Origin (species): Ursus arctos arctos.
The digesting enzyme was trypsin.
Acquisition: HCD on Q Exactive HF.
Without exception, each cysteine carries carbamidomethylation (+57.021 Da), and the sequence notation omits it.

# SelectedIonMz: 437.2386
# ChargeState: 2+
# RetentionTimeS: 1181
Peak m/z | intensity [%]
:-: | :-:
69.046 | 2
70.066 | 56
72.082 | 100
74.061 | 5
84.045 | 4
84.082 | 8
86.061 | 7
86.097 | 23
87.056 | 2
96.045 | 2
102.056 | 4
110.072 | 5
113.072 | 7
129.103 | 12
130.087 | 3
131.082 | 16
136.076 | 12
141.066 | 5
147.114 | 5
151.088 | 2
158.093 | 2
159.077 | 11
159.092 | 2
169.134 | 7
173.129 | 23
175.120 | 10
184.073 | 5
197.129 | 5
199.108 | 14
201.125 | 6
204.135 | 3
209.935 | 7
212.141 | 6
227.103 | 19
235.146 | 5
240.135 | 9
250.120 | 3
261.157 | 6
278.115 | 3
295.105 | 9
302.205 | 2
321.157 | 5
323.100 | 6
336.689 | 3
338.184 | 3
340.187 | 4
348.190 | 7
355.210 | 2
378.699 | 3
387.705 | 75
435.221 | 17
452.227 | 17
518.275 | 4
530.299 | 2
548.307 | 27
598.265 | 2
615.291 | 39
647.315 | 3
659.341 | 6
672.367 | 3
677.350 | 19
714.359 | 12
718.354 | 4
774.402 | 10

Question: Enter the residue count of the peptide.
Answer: 9 amino acid residues.

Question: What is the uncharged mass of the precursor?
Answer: Evaluating 2 × (m/z − 1.00728) gives 872.463 Da.

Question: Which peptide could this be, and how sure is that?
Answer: VPELSSGGK
How sure: very strong, 99%

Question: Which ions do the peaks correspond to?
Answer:
imm(P) 70.07
imm(V) 72.08
imm(E-H2O) 84.05
imm(K-NH3) 84.08
imm(L/I) 86.10
imm(E) 102.06
y1-H2O 129.10
y1-NH3 130.09
y1 147.11
a2 169.13
internal LS-CO 173.13
b2 197.13
internal PE-CO 199.11
internal LS 201.13
y2 204.14
internal PE 227.10
y3 261.16
internal PEL 340.19
y4 348.19
y8-H2O++ 378.70
y8++ 387.71
y5 435.22
y6-H2O 530.30
y6 548.31
y7-H2O 659.34
y7 677.35
y8 774.40

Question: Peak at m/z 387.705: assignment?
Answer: m/z 387.705 is due to y8++, that is, the last 8 residues (PELSSGGK), charge 2+.